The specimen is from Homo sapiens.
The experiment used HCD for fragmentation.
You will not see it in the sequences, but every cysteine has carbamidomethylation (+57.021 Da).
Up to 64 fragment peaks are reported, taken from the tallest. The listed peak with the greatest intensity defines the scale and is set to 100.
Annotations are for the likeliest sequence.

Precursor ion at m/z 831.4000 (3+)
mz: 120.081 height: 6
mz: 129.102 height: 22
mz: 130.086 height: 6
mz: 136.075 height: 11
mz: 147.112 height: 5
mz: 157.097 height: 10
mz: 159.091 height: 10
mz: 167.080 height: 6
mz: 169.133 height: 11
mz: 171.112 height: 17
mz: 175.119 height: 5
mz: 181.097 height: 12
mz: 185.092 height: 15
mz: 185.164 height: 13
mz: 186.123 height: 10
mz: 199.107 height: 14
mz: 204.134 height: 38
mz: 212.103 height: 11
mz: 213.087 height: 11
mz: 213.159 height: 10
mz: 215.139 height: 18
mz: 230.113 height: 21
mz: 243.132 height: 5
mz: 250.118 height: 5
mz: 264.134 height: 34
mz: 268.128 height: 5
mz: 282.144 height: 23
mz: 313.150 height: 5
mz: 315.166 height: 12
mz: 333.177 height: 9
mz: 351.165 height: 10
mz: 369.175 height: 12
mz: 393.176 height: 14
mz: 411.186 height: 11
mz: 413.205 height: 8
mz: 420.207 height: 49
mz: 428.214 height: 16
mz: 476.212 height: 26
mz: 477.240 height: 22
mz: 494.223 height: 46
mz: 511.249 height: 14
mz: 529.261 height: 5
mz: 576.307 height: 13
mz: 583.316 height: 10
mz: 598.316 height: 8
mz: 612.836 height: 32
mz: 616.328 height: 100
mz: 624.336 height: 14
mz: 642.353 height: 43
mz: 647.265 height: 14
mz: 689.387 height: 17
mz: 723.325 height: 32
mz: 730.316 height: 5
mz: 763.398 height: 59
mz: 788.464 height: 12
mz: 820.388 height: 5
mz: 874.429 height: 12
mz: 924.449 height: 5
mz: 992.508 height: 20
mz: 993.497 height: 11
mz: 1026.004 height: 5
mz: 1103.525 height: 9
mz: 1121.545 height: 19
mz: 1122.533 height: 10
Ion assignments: 147.112 (y1); 204.134 (y2); 333.177 (y3); 420.207 (y4); 616.328 (y6); 763.398 (y7); 992.508 (y9); 1121.545 (y10); 213.087 (b2); 411.186 (b4); 129.102 (y1-H2O); 130.086 (y1-NH3); 186.123 (y2-H2O); 315.166 (y3-H2O); 598.316 (y6-H2O); 874.429 (y8-NH3); 1103.525 (y10-H2O); 393.176 (b4-H2O); 494.223 (b5-H2O); 723.325 (b7-H2O); 1122.533 (b11-NH3); 185.092 (a2); 282.144 (a3); 171.112 (internal-TP-CO); 181.097 (internal-TP-H2O); 199.107 (internal-TP); 212.103 (internal-TQ-H2O); 215.139 (internal-TL); 230.113 (internal-TQ); 413.205 (internal-PVSE); 428.214 (internal-PTTQ); 529.261 (internal-PTTQT); 647.265 (internal-PSTTME); 120.081 (imm. F)
Call: [Gln->pyro-Glu]-QTPTTQTLPSTTMETQFPVSEGK
Confidence: probable, 90%
Runners-up: -
Modified residues: cyclisation to pyroglutamate on the N-terminus | Theoretical neutral mass: 2491.1788 Da | Precursor mass error: -0.3 ppm | Matched intensity: 64% | Bond coverage: 10 of 22 | Organism: Homo sapiens